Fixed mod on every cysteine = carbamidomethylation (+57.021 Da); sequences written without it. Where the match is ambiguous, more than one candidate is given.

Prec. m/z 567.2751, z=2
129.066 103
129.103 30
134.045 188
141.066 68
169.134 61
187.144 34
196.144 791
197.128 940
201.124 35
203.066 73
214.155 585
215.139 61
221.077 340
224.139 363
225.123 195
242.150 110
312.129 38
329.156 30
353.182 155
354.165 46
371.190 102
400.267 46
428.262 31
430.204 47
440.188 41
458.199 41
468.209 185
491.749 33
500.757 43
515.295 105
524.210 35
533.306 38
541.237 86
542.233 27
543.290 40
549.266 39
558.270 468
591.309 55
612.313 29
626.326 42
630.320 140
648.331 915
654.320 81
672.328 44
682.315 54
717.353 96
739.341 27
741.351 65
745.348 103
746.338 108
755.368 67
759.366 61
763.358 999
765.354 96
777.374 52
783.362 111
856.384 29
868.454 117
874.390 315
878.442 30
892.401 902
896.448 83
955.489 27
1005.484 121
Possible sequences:
1. QLEDGRTLSD | firm, 99%
Monoisotopic mass: 1132.5360 Da
Precursor error: -0.3 ppm
Share of listed intensity explained: 77%
Backbone bonds with an ion: 7 of 9
Precursor neutral mass: 1132.536 Da
Marked peaks:
129.066 103 ?
129.103 30 ?
134.045 188 y1
141.066 68 ?
169.134 61 ?
187.144 34 int. TL-CO
196.144 791 ?
197.128 940 int. TL-H2O
201.124 35 int. LS
203.066 73 y2-H2O
214.155 585 a2
215.139 61 int. TL
221.077 340 y2
224.139 363 b2-H2O
225.123 195 b2-NH3
242.150 110 b2
312.129 38 ?
329.156 30 int. DGR
353.182 155 b3-H2O
354.165 46 b3-NH3
371.190 102 b3
400.267 46 ?
428.262 31 int. GRTL
430.204 47 int. DGRT
440.188 41 ?
458.199 41 int. EDGR
468.209 185 b4-H2O
491.749 33 b9-H2O++
500.757 43 b9++
515.295 105 ?
524.210 35 ?
533.306 38 ?
541.237 86 ?
542.233 27 ?
543.290 40 ?
549.266 39 ?
558.270 468 precursor-H2O++
591.309 55 y5
612.313 29 ?
626.326 42 ?
630.320 140 y6-H2O
648.331 915 y6
654.320 81 ?
672.328 44 ?
682.315 54 b6-NH3
717.353 96 ?
739.341 27 ?
741.351 65 ?
745.348 103 y7-H2O
746.338 108 y7-NH3
755.368 67 ?
759.366 61 ?
763.358 999 y7
765.354 96 ?
777.374 52 ?
783.362 111 b7-NH3
856.384 29 ?
868.454 117 ?
874.390 315 y8-H2O
878.442 30 ?
892.401 902 y8
896.448 83 b8-NH3
955.489 27 ?
1005.484 121 y9

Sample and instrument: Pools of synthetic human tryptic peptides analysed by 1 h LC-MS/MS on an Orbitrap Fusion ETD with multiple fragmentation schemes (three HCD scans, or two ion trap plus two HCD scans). Conditions of this sample: run type: standard. Ions fragmented via HCD. Material: synthetic peptides.